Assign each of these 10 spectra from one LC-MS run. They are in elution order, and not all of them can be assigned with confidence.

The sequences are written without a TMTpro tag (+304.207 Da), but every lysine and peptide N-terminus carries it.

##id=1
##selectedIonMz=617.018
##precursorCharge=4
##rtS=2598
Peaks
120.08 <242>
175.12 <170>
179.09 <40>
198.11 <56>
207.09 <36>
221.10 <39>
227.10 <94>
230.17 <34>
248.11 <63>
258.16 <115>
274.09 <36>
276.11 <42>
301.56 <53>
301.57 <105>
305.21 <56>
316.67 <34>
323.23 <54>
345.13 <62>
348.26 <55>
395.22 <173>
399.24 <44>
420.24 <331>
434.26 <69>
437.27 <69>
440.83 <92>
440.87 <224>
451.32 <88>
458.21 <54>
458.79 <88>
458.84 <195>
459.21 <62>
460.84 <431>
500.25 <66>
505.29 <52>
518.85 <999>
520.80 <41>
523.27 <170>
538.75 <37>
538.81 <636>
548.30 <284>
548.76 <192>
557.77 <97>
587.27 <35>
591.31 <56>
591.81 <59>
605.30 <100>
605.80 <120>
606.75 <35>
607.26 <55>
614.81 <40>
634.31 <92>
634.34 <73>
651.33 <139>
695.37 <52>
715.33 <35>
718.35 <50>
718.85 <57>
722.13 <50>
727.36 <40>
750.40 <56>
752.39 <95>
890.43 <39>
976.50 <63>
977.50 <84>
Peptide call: DQFGSS(+79.97)HS(+79.97)LPEVQQHM(+15.99)R via the M+2 peak
Conf.: very low, 35%
Other candidates: DQFGS(+79.97)S(+79.97)HSLPEVQQHM(+15.99)R via the M+2 peak - very low, 30%; DQFGS(+79.97)SHS(+79.97)LPEVQQHM(+15.99)R via the M+2 peak - very low, 20%
Interpreted peaks, assuming the first:
mz,ion
175.12,y(1)
459.21,y(3)
587.27,y(4)
715.33,y(5)
420.24,b(1)
548.30,b(2)
695.37,b(3)
752.39,b(4)
258.16,y(2)-CH4SO
395.22,y(3)-CH4SO
523.27,y(4)-CH4SO
651.33,y(5)-CH4SO
750.40,y(6)-CH4SO
976.50,y(8)-CH4SO
606.75,b(8)-H3PO4++
120.08,imm(F)
305.21,tag ion
607.26,b(8)-H3PO4++ M+1
977.50,y(8)-CH4SO M+1

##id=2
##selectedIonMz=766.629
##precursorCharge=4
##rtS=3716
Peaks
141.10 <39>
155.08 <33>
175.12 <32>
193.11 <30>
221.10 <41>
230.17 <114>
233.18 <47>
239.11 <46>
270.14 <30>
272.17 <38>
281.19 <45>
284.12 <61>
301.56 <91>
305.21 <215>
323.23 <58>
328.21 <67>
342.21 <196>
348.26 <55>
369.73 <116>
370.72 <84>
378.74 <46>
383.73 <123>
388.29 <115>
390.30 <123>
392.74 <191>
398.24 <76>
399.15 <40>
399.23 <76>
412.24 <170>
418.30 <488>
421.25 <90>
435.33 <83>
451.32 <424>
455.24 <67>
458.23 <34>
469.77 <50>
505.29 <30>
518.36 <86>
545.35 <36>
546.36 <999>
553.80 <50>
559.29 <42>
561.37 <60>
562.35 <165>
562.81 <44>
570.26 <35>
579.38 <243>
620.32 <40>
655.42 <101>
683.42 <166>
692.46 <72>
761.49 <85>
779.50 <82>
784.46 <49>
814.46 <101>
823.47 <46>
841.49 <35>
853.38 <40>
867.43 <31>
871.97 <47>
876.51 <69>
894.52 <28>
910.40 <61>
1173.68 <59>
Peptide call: LQHTGPADDGATRS(+79.97)PS(+79.97)IDSIQK via the M+1 peak
Conf.: medium, 65%
Other candidates: LQHTGPADDGAT(+79.97)RS(+79.97)PSIDSIQK via the M+1 peak - very low, 20%; LQHTGPADDGAT(+79.97)RSPS(+79.97)IDSIQK via the M+1 peak - very low, 10%
Interpreted peaks, assuming the first:
mz,ion
451.32,y(1)
579.38,y(2)
692.46,y(3)
779.50,y(4)
894.52,y(5)
418.30,b(1)
546.36,b(2)
683.42,b(3)
342.21,b(3)++
784.46,b(4)
392.74,b(4)++
841.49,b(5)
421.25,b(5)++
469.77,b(6)++
505.29,b(7)++
562.81,b(8)++
620.32,b(9)++
561.37,y(2)-H2O
562.35,y(2)-NH3
761.49,y(4)-H2O
876.51,y(5)-H2O
1173.68,y(8)-H3PO4
383.73,b(4)-H2O++
412.24,b(5)-H2O++
553.80,b(8)-H2O++
390.30,a(1)
518.36,a(2)
655.42,a(3)
155.08,GP internal
221.10,HT-H2O internal
239.11,HT internal
284.12,PAD internal
399.15,PADD internal
305.21,tag ion

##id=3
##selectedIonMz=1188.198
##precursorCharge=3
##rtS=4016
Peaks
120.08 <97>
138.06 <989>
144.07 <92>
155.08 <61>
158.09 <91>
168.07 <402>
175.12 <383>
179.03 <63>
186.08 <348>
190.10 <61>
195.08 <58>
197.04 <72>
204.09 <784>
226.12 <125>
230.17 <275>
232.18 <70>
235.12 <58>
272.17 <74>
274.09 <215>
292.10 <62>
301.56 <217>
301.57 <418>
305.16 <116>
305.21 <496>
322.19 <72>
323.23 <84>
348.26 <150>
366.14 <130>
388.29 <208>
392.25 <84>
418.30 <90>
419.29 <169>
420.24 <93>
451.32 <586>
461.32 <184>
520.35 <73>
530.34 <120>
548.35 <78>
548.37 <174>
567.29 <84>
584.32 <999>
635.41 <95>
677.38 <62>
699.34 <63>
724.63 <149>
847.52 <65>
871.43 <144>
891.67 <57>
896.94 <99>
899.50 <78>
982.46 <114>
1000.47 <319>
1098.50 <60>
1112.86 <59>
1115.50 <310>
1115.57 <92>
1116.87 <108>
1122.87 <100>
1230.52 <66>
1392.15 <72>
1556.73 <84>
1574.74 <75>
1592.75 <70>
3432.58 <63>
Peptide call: RSPQGS(+79.97)SESTSS(+79.97)DKEDDEATDYVFR via the M+1 peak
Conf.: very low, 15%
Other candidates: RSPQGS(+79.97)SESTS(+79.97)SDKEDDEATDYVFR via the M+1 peak - very low, 10%; RSPQGS(+79.97)SES(+79.97)TSSDKEDDEATDYVFR via the M+1 peak - very low, 10%; RSPQGSS(+79.97)ESTSS(+79.97)DKEDDEATDYVFR via the M+1 peak - very low, 10%
Interpreted peaks, assuming the first:
mz,ion
175.12,y(1)
322.19,y(2)
584.32,y(4)
699.34,y(5)
871.43,y(7)
1000.47,y(8)
1115.50,y(9)
1230.52,y(10)
461.32,b(1)
548.35,b(2)
158.09,y(1)-NH3
305.16,y(2)-NH3
567.29,y(4)-NH3
982.46,y(8)-H2O
530.34,b(2)-H2O
899.50,b(6)-H3PO4
1115.57,b(8)-H3PO4
520.35,a(2)
677.38,DKE internal
120.08,imm(F)
305.21,tag ion

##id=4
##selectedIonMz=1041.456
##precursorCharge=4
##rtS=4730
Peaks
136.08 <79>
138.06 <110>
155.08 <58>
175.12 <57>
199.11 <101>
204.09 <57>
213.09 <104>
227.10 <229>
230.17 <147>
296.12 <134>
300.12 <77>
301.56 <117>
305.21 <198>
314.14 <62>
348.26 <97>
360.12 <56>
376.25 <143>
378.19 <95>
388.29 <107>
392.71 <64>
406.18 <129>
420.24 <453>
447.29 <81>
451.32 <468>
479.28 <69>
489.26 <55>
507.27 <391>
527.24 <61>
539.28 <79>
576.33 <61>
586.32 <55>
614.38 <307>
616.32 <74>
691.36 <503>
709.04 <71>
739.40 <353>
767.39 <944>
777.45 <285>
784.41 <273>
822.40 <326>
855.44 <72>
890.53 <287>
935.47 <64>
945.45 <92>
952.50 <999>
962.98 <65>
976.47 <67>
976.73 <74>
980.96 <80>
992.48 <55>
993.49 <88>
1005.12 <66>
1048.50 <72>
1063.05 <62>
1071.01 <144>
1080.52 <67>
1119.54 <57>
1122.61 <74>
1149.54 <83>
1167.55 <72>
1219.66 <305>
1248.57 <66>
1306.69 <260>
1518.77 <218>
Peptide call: DSPYPESSPDM(+15.99)AEDLS(+79.97)PS(+79.97)RRSEN(+0.98)EDIYYK
Conf.: low, 55%
Other candidates: DSPYPESSPDM(+15.99)AEDLS(+79.97)PS(+79.97)RRSENEDIYYK via the M+1 peak - very low, 10%; DSPYPESSPDM(+15.99)AEDLS(+79.97)PSRRS(+79.97)ENEDIYYK via the M+1 peak - very low, 10%
Interpreted peaks, assuming the first:
mz,ion
451.32,y(1)
614.38,y(2)
777.45,y(3)
890.53,y(4)
420.24,b(1)
507.27,b(2)
767.39,b(4)
993.49,b(6)
1080.52,b(7)
1167.55,b(8)
616.32,y(7)-H2O++
489.26,b(2)-H2O
586.32,b(3)-H2O
1149.54,b(8)-H2O
479.28,a(2)
576.33,a(3)
739.40,a(4)
296.12,PES-H2O internal
300.12,SPD internal
314.14,PES internal
360.12,PDM(+15.99) internal
136.08,imm(Y)
305.21,tag ion

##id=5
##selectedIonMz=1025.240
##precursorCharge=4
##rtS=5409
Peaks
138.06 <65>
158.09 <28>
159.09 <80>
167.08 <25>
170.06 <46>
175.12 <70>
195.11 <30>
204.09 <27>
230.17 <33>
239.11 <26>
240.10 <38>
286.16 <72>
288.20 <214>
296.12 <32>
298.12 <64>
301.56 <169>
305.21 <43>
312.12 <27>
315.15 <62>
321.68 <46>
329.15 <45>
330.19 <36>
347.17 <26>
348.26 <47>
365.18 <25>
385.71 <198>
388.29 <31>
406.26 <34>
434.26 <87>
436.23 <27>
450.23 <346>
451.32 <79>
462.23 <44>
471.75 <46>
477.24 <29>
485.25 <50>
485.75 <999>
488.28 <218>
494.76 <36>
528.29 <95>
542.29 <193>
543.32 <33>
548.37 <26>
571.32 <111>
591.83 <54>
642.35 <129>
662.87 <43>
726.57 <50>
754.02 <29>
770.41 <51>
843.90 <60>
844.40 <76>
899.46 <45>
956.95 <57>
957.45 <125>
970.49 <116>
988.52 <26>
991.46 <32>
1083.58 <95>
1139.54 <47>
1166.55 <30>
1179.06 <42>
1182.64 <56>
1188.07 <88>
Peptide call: EHAQEAIVWQQPPPTS(+79.97)PEPLEDEDRQTDAELR via the M+2 peak
Conf.: fairly high, 85%
Elemental formula: C167[13C]7H269N46[15N]2O64P
Order taken from the database: W9-S16, P17-E18, P19-D24, R25-D28, A29-E30
Interpreted peaks:
mz,ion
175.12,y(1)
288.20,y(2)
488.28,y(4)
988.52,y(8)
494.76,y(8)++
843.90,y(14)++
956.95,y(16)++
434.26,b(1)
571.32,b(2)
286.16,b(2)++
642.35,b(3)
321.68,b(3)++
770.41,b(4)
385.71,b(4)++
899.46,b(5)
450.23,b(5)++
970.49,b(6)
485.75,b(6)++
1083.58,b(7)
542.29,b(7)++
1182.64,b(8)
591.83,b(8)++
158.09,y(1)-NH3
991.46,y(17)-H3PO4++
477.24,b(6)-NH3++
406.26,a(1)
543.32,a(2)
195.11,PP internal
315.15,WQ internal
329.15,AQE internal
159.09,imm(W)
305.21,tag ion
844.40,y(14)++ M+1
957.45,y(16)++ M+1

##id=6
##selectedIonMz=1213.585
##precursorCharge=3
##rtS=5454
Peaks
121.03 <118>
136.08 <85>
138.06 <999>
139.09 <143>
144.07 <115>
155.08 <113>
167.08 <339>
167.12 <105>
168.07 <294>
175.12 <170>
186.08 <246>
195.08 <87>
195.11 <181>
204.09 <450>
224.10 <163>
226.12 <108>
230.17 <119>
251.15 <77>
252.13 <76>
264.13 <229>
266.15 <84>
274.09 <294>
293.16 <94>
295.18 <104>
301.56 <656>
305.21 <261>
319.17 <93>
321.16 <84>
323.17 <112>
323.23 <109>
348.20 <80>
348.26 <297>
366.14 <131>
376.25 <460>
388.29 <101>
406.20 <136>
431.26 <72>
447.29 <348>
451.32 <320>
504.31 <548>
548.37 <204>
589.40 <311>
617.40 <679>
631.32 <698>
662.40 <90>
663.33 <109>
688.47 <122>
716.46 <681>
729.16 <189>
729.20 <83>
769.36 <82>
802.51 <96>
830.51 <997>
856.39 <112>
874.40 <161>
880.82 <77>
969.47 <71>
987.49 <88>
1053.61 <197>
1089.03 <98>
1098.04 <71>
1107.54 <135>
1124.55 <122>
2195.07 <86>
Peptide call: AAGLVNPGS(+79.97)PPPPTQQNQYIHISSS(+79.97)PQSSGR via the M+2 peak
Conf.: low, 55%
Other candidates: AAGLVNPGS(+79.97)PPPPTQQNQYIHIS(+79.97)SSPQSSGR via the M+2 peak - very low, 15%; AAGLVNPGS(+79.97)PPPPTQQNQYIHISS(+79.97)SPQSSGR via the M+2 peak - very low, 10%
Interpreted peaks, assuming the first:
mz,ion
175.12,y(1)
319.17,y(3)
406.20,y(4)
631.32,y(6)
376.25,b(1)
447.29,b(2)
504.31,b(3)
617.40,b(4)
716.46,b(5)
830.51,b(6)
874.40,y(9)-H3PO4
987.49,y(10)-H3PO4
1124.55,y(11)-H3PO4
1053.61,b(9)-H3PO4
348.26,a(1)
589.40,a(4)
688.47,a(5)
802.51,a(6)
155.08,PG internal
167.12,PP-CO internal
195.11,PP internal
226.12,PQ internal
251.15,IH internal
136.08,imm(Y)
305.21,tag ion

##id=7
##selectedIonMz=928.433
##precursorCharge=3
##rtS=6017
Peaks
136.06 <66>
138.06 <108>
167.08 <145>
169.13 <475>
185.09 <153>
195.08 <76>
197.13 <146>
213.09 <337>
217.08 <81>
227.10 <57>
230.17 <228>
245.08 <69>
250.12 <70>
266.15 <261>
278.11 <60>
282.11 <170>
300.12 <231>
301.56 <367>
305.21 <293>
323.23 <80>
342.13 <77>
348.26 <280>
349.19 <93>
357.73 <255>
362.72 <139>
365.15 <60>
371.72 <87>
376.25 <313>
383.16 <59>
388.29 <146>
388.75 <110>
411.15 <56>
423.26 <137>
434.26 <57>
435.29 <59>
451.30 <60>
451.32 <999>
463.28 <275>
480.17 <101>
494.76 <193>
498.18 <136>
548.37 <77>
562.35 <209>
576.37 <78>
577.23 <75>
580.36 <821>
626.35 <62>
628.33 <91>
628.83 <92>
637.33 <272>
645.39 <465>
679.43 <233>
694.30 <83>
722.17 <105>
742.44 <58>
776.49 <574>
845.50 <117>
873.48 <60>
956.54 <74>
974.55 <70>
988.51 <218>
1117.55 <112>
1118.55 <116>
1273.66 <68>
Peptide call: ASLS(+79.97)PMDEPVPDSES(+79.97)PVEK via the M+1 peak
Conf.: high, 98%
Elemental formula: C101[13C]14H188N22[15N]4O46P2S
Order taken from the database: S4-S15
Interpreted peaks:
mz,ion
451.32,y(1)
580.36,y(2)
679.43,y(3)
776.49,y(4)
388.75,y(4)++
376.25,b(1)
463.28,b(2)
576.37,b(3)
562.35,y(2)-H2O
845.50,y(5)-H3PO4
423.26,y(5)-H3PO4++
974.55,y(6)-H3PO4
1273.66,y(9)-H3PO4
637.33,y(9)-H3PO4++
645.39,b(4)-H3PO4
742.44,b(5)-H3PO4
873.48,b(6)-H3PO4
988.51,b(7)-H3PO4
1117.55,b(8)-H3PO4
348.26,a(1)
435.29,a(2)
548.37,a(3)
169.13,PV-CO internal
185.09,PD-CO internal
197.13,PV internal
213.09,PD internal
217.08,SE internal
227.10,EP internal
245.08,DE internal
282.11,PDS-H2O internal
300.12,PDS internal
342.13,DEP internal
305.21,tag ion
1118.55,b(8)-H3PO4 M+1

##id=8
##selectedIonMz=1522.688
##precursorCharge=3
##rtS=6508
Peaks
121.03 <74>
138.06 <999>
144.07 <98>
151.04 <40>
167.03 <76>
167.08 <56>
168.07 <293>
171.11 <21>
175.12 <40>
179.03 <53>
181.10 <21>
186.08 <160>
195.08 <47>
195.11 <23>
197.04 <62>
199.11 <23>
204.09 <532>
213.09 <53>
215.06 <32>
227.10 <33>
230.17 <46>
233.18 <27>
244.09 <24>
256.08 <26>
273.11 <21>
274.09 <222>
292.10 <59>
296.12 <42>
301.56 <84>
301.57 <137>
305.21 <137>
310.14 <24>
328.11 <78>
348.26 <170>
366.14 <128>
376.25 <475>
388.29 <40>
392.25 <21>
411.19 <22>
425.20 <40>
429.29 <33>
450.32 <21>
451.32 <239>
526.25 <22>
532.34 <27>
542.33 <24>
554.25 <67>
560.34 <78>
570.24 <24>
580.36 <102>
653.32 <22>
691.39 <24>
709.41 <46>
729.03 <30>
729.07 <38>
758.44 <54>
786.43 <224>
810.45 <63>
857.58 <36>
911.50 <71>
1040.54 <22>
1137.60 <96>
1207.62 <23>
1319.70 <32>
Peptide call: APSPEPPTEEVAAETNST(+79.97)PDDLEAQDALS(+79.97)PETTEEK via the M+2 peak
Conf.: low, 45%
Other candidates: APSPEPPTEEVAAETNS(+79.97)TPDDLEAQDALS(+79.97)PETTEEK via the M+2 peak - very low, 15%; APSPEPPT(+79.97)EEVAAETNSTPDDLEAQDALS(+79.97)PETTEEK via the M+2 peak - very low, 15%; APSPEPPTEEVAAET(+79.97)NSTPDDLEAQDALS(+79.97)PETTEEK via the M+2 peak - very low, 10%
Interpreted peaks, assuming the first:
mz,ion
451.32,y(1)
580.36,y(2)
709.41,y(3)
810.45,y(4)
911.50,y(5)
1040.54,y(6)
1137.60,y(7)
376.25,b(1)
560.34,b(3)
786.43,b(5)
691.39,y(3)-H2O
1319.70,y(9)-H3PO4
542.33,b(3)-H2O
348.26,a(1)
532.34,a(3)
758.44,a(5)
328.11,PDD internal
411.19,PSPE internal
425.20,EPPT internal
554.25,PPTEE internal
570.24,PDDLE internal
653.32,PPTEEV internal
305.21,tag ion

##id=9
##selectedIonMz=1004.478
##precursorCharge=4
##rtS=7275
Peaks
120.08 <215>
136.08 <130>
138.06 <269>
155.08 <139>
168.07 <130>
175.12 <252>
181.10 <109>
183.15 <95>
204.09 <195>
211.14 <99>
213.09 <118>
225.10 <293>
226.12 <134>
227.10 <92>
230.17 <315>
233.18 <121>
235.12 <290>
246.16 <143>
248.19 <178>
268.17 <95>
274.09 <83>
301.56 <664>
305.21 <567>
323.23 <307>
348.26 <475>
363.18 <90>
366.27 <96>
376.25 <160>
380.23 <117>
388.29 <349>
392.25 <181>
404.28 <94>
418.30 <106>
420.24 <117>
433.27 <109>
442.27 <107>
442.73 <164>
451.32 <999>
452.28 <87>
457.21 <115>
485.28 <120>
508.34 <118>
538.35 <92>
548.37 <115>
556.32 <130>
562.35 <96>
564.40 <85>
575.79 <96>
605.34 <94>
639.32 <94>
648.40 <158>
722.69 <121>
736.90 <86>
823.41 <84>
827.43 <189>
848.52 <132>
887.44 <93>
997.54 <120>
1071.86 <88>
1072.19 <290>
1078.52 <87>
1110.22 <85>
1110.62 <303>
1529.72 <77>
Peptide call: HNGVDGLIPHQYIVVQDM(+15.99)DDAFS(+79.97)DSLS(+79.97)QK via the M+2 peak
Conf.: low, 50%
Other candidates: HNGVDGLIPHQY(+79.97)IVVQDM(+15.99)DDAFSDSLS(+79.97)QK via the M+2 peak - very low, 30%; HNGVDGLIPHQYIVVQDM(+15.99)DDAFS(+79.97)DS(+79.97)LSQK via the M+2 peak - very low, 5%
Interpreted peaks, assuming the first:
mz,ion
451.32,y(1)
442.27,b(1)
556.32,b(2)
827.43,b(5)
442.73,b(6)++
997.54,b(7)
1110.62,b(8)
736.90,b(11)++
562.35,y(2)-NH3
648.40,y(3)-H3PO4
848.52,y(5)-H3PO4
363.18,PHQ internal
639.32,PHQYI internal
120.08,imm(F)
136.08,imm(Y)
305.21,tag ion

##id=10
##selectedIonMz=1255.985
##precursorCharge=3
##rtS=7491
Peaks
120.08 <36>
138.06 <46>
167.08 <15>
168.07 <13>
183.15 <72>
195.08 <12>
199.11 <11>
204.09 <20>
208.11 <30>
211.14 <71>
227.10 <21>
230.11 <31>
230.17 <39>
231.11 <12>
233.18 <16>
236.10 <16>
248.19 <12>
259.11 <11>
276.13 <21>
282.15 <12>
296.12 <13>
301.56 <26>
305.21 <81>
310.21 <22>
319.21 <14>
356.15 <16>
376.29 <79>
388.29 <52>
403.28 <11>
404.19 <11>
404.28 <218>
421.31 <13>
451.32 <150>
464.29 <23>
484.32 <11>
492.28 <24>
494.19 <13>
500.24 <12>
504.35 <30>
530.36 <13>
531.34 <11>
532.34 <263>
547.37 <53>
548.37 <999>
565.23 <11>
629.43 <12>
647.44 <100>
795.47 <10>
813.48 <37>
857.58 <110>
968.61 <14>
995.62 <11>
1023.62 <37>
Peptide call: VQPPSPLPSSIDSNSS(+79.97)PEEATQFQPIVPK via the M+1 peak
Conf.: low, 40%
Other candidates: VQPPSPLPS(+79.97)SIDSNSSPEEATQFQPIVPK via the M+1 peak - very low, 10%; VQPPSPLPSSIDSNSSPEEAT(+79.97)QFQPIVPK via the M+1 peak - very low, 10%; VQPPSPLPSS(+79.97)IDSNSSPEEATQFQPIVPK via the M+1 peak - very low, 10%
Interpreted peaks, assuming the first:
mz,ion
451.32,y(1)
548.37,y(2)
647.44,y(3)
857.58,y(5)
404.28,b(1)
532.34,b(2)
813.48,b(5)
1023.62,b(7)
530.36,y(2)-H2O
629.43,y(3)-H2O
968.61,y(6)-NH3
795.47,b(5)-H2O
376.29,a(1)
504.35,a(2)
995.62,a(7)
183.15,PL-CO internal
199.11,PE-CO internal
211.14,PL internal
227.10,PE internal
230.11,TQ internal
276.13,QF internal
282.15,PPS internal
310.21,PIV internal
356.15,PEE internal
404.19,QFQ internal
492.28,PPSPL internal
500.24,PSSID internal
120.08,imm(F)
305.21,tag ion

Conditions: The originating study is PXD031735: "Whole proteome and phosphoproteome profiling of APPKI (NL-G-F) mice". This one is from Mus musculus. Brain proteome and phosphoproteome of APP knock-in (NL-G-F) mice were profiled with TMT labelling and compared with wild type controls to understand molecular changes in amyloid pathology. Peptides were generated by digestion with trypsin. Measured on Q Exactive HF (HCD).